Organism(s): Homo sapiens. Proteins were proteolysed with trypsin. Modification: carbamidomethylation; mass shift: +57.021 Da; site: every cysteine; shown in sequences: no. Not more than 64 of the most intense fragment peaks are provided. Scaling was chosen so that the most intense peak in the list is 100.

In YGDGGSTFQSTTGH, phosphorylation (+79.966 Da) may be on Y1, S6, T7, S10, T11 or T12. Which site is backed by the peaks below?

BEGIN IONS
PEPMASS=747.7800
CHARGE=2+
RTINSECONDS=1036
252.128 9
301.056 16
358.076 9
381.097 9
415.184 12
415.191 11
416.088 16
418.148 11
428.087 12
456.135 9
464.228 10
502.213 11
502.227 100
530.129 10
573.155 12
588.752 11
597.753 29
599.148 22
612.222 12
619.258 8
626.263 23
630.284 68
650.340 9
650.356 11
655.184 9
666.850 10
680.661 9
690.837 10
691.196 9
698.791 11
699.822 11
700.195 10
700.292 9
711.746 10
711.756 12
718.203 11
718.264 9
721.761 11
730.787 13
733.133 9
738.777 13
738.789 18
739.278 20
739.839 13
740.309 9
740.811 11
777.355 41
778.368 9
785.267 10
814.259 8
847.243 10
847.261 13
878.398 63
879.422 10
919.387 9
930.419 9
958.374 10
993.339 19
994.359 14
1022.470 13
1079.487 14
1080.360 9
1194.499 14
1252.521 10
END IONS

Placement on Y1 fits b3 at 416.088, y12^2 at 597.753 and y13^2 at 626.263; placement on S6 does not. Y1 accounts for y12^2 at 597.753, y13^2 at 626.263 and y8 at 878.398, which T7 cannot do. Placement on Y1 fits y5 at 502.227, y6 at 630.284 and y8 at 878.398; placement on S10 does not. The site is Y1, and the peptide is written Y[Phospho]GDGGSTFQSTTGH.

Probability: 0.99
Peak assignments:
301.06  b2
415.19  y4
416.09  b3
502.23  y5
530.13  b5
588.75  y12-H2O^2
597.75  y12^2
599.15  b6-H2O
626.26  y13^2
630.28  y6
698.79  precursor-H3PO4^2
700.20  b7-H2O
718.20  b7
738.78  precursor-H2O^2
739.28  precursor-NH3^2
777.36  y7
847.26  b8-H2O
878.40  y8
993.34  b9
1022.47  y10
1079.49  y11
1080.36  b10
1194.50  y12